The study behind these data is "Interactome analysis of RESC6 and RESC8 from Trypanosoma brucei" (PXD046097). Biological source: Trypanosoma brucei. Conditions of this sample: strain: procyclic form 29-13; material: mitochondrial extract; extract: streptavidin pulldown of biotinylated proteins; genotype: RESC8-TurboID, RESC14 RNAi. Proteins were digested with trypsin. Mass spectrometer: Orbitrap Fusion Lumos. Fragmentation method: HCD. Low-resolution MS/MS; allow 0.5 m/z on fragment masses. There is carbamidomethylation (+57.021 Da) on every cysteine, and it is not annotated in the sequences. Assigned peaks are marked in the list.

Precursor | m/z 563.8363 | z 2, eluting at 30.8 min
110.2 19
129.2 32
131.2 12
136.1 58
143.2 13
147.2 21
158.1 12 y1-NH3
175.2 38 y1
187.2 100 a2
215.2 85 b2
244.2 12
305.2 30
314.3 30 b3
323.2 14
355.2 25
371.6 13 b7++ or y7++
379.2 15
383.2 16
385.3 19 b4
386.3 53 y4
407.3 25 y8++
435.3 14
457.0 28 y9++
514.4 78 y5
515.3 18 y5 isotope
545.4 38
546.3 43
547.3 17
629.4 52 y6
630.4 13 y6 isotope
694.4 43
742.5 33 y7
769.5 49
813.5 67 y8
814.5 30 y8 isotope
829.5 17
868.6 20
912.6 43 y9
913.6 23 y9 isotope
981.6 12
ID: TLVAIDKPGGR
Assignment confidence: high
Competing matches: -
Modified residues: none; Chemical formula: C49H87N15O15; Share of listed intensity explained: 59%; Bond coverage: 7 of 10; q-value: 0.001; Source protein: Hypoxanthine-guanine phosphoribosyltransferase (HGPRT, Q07010); Position in protein: 139-149; Residues the ladder does not order: T1-L2, P8-G10